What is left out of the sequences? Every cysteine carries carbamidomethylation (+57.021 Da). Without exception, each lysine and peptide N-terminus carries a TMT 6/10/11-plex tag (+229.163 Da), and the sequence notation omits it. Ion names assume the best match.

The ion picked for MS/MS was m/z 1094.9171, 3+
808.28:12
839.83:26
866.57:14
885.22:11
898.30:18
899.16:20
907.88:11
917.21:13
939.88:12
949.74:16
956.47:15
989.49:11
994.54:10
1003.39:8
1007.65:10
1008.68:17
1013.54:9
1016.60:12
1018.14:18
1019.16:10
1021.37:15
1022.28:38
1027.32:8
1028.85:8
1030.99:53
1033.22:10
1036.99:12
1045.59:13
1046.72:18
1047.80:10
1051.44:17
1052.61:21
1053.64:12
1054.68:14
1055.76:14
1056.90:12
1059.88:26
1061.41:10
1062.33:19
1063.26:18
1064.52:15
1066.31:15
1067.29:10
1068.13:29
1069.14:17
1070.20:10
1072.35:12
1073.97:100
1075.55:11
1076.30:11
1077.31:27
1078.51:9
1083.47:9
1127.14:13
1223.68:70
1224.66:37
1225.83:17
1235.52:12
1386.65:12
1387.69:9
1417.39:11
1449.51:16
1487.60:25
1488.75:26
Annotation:
- y7, 956.47
- y10 +PGL, 1223.68
- y11 +Y, 1386.65
- y12 +T, 1487.60
- y26 2+, 1449.51
- b9, 1052.61
- b18 2+, 1030.99
- b9 M+1, 1053.64
- y10 M+1, 1224.66
- y11 M+1, 1387.69
- y12 M+1, 1488.75
Likeliest peptide: GVPGSIVNVSSM[Oxidation]VSHVTYPGLAAYSSTK [strong]
Molecular formula: C140[13C]8H238N34[15N]2O45S | Precursor mass error: -2.3 ppm | Explained intensity: 26% | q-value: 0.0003 | Protein's organism: Sus scrofa | Observed mass: 3281.729 Da

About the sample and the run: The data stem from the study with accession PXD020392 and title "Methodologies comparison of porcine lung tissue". The specimen is from Sus scrofa domesticus. The sample: material: lung tissue; tmt mix: control and hydrogen sulfide inhalation lung samples; fraction: fraction 4. Peptides were produced with trypsin as the protease. Which instrument and fragmentation? Orbitrap Fusion Lumos and CID. MS2 resolution: low (0.5 m/z tolerance).